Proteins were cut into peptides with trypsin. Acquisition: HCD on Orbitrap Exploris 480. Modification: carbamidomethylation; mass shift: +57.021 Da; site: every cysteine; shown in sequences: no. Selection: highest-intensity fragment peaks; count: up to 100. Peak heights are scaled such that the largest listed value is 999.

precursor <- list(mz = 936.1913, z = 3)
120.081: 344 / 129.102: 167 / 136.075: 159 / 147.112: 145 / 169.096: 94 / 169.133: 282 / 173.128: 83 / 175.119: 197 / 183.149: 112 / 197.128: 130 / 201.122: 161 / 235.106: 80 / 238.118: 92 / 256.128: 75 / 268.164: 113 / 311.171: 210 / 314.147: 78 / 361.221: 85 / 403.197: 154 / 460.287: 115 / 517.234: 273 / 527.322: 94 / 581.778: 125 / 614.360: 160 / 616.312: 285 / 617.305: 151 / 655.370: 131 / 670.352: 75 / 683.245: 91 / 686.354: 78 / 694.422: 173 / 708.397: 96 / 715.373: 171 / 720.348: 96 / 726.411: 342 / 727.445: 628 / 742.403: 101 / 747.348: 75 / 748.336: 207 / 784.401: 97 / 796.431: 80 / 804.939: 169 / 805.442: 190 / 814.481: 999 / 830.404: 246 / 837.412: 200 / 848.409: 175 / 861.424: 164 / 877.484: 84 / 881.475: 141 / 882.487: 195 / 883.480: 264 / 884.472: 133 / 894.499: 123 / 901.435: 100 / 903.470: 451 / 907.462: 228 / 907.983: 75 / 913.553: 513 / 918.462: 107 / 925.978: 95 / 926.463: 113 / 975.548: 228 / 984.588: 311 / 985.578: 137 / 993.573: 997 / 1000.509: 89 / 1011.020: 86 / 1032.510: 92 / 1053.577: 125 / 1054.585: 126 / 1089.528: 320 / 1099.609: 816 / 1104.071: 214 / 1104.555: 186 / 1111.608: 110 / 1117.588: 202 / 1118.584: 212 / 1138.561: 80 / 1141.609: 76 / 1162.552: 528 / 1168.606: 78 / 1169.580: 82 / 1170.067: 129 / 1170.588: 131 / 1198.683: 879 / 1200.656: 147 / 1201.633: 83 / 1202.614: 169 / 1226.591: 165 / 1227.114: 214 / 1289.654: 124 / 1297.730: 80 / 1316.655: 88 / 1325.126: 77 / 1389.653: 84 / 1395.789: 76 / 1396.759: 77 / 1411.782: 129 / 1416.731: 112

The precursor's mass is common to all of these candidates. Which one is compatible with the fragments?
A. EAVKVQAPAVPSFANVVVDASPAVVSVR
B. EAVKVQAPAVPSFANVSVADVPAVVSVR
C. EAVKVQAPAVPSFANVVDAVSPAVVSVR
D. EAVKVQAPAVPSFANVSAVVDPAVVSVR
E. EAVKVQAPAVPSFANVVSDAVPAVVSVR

C

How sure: confident
Ions assigned: 120.081 F immonium | 169.096 internal-AP | 169.133 internal-VP-CO | 175.119 y1 | 197.128 internal-VP | 235.106 internal-SF | 238.118 internal-SPA-H2O | 256.128 internal-SPA | 268.164 internal-PAV | 361.221 y3 | 403.197 internal-PSFA | 460.287 y4 | 527.322 b5 | 616.312 internal-PSFANV | 655.370 b6 | 708.397 b7-H2O | 726.411 b7 | 727.445 y7 | 796.431 b16-NH3^2 | 804.939 b16^2 | 805.442 b8-H2O | 814.481 y8 | 877.484 b9-NH3 | 894.499 b9 | 903.470 b18-NH3^2 | 913.553 y9 | 975.548 b10-H2O | 984.588 y10 | 993.573 b10 | 1099.609 y11 | 1198.683 y12 | 1297.730 y13 | 1395.789 b14 | 1411.782 y14